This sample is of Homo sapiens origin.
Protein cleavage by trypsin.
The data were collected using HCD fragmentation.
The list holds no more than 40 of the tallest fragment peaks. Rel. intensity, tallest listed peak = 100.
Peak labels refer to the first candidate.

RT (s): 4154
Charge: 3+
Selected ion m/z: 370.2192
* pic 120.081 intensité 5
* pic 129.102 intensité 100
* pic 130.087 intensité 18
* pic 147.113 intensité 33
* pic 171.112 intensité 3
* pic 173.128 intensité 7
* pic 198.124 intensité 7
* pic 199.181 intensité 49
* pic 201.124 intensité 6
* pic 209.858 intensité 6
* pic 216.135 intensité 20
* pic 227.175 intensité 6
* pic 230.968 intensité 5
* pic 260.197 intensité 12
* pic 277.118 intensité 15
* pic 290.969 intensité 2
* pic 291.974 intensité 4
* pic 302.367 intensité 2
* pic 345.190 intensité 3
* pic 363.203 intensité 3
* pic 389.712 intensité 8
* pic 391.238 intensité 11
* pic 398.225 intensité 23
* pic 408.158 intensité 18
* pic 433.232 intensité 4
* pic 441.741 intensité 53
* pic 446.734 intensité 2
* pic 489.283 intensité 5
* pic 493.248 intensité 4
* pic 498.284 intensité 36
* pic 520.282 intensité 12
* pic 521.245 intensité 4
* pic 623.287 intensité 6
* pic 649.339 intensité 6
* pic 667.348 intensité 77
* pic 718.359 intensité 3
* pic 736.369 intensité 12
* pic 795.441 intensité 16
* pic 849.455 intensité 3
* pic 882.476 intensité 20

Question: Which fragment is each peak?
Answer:
| m/z | ion |
|---|---|
| 120.081 | immonium F |
| 129.102 | y1-H2O |
| 130.087 | y1-NH3 |
| 147.113 | y1 |
| 173.128 | internal LS-CO |
| 198.124 | internal SK-H2O |
| 199.181 | a2 |
| 201.124 | internal LS |
| 216.135 | internal SK |
| 227.175 | b2 |
| 260.197 | y2 |
| 277.118 | internal FE |
| 345.190 | internal SKF-H2O |
| 363.203 | internal SKF |
| 389.712 | y6-NH3^2 |
| 391.238 | y3 |
| 398.225 | y6^2 |
| 408.158 | internal FEM |
| 433.232 | y7-NH3^2 |
| 441.741 | y7^2 |
| 489.283 | y8-H2O^2 |
| 498.284 | y8^2 |
| 520.282 | y4 |
| 521.245 | internal FEMI |
| 649.339 | y5-H2O |
| 667.348 | y5 |
| 795.441 | y6 |
| 849.455 | b7 |
| 882.476 | y7 |

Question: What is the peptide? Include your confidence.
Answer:
1) LLSKFEMIK (confidence 99%)

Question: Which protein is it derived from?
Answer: Rho-associated protein kinase 1 (ROCK1, Q13464), residues 106 to 114; the same sequence is also encoded elsewhere (other genes: 1).